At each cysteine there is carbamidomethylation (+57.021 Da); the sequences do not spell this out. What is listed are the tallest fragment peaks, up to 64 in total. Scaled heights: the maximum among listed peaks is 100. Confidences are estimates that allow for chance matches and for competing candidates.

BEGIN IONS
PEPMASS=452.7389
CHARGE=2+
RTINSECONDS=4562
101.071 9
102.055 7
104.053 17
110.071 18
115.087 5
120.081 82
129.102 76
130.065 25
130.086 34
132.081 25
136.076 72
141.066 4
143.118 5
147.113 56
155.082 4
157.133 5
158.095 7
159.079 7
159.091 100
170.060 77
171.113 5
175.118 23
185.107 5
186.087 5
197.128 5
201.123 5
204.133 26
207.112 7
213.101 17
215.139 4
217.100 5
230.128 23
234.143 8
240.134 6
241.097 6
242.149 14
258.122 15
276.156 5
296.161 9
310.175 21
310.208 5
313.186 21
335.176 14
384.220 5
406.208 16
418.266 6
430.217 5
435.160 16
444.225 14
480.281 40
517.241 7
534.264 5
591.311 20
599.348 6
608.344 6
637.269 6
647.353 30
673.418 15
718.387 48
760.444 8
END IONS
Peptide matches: {"WALQAMGK": "secure, 99%"}
Chemical formula: C41H65N11O10S
Calculated monoisotopic mass: 903.4637 Da
Precursor mass error: -0.5 ppm
Matched intensity: 45%
Cleavages seen: 7 of 7
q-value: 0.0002
Peak identities:
- imm. Q, 101.071
- imm. M, 104.053
- y1-H2O+, 129.102
- y1-NH3+, 130.086
- y1+, 147.113
- imm. W, 159.091
- y2+, 204.133
- a2+, 230.128
- b2+, 258.122
- internal ALQ, 313.186
- y3+, 335.176
- internal ALQA, 384.220
- y4+, 406.208
- parent-NH3++, 444.225
- y5-NH3+, 517.241
- y5+, 534.264
- y6+, 647.353
- y7+, 718.387

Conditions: Digest: trypsin. Setup: Q Exactive HF, HCD.